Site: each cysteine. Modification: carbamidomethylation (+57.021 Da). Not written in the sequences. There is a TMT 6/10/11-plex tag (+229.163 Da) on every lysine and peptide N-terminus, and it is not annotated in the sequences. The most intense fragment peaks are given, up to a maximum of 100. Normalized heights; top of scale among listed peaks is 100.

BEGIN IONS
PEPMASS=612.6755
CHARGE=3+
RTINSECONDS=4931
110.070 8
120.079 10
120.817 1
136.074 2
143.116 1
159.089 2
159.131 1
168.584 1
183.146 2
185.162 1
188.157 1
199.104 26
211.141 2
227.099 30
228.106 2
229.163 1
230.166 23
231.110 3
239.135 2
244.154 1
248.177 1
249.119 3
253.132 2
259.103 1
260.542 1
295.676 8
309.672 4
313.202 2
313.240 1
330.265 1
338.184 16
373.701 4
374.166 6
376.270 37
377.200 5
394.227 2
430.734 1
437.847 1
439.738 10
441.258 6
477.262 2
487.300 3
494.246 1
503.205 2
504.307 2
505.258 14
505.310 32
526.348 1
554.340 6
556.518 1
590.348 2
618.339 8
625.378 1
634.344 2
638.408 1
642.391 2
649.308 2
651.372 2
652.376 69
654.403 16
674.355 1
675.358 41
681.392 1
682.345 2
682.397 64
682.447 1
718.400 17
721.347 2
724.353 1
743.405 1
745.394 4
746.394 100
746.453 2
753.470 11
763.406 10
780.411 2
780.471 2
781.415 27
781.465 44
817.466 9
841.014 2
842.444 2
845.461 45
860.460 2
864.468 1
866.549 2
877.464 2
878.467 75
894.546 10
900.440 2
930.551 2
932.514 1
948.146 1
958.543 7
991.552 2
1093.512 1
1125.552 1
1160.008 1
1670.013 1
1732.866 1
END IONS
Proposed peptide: M[Oxidation]QLGAVLPEFEK
Confidence: very strong
PTMs: oxidation on M1
Monoisotopic mass: 1835.0269 Da
Share of listed intensity explained: 83%
Bond coverage: 11 of 11
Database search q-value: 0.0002
Precursor neutral mass: 1835.005 Da
Peak labels:
376.27	y1
505.31	y2
652.38	y3
781.42	y4
878.47	y5
439.74	y5^2+
991.55	y6
377.20	b1
505.26	b2
618.34	b3
675.36	b4
746.39	b5
845.46	b6
958.54	b7
487.30	y2-H2O
244.15	y2-H2O^2+
763.41	y4-H2O
860.46	y5-H2O
430.73	y5-H2O^2+
441.26	b2-CH4SO
554.34	b3-CH4SO
682.40	b5-CH4SO
781.47	b6-CH4SO
894.55	b7-CH4SO
477.26	a2
590.35	a3
718.40	a5
817.47	a6
930.55	a7
183.15	int(LP-CO)
199.10	int(PE-CO)
211.14	int(LP)
227.10	int(PE)
374.17	int(PEF)
503.21	int(PEFE)
120.08	immonium F
230.17	intact tag

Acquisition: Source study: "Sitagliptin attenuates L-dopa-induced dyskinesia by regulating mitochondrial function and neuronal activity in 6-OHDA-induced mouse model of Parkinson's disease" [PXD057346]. Sampled organism(s): Mus musculus. Sample conditions: run type: fraction series; material: striatum; mixed conditions: vehicle + L-dopa and sitagliptin + L-dopa; fraction: fraction 05. Digestion enzyme: trypsin. Fragmentation: HCD; instrument: Orbitrap Exploris 240.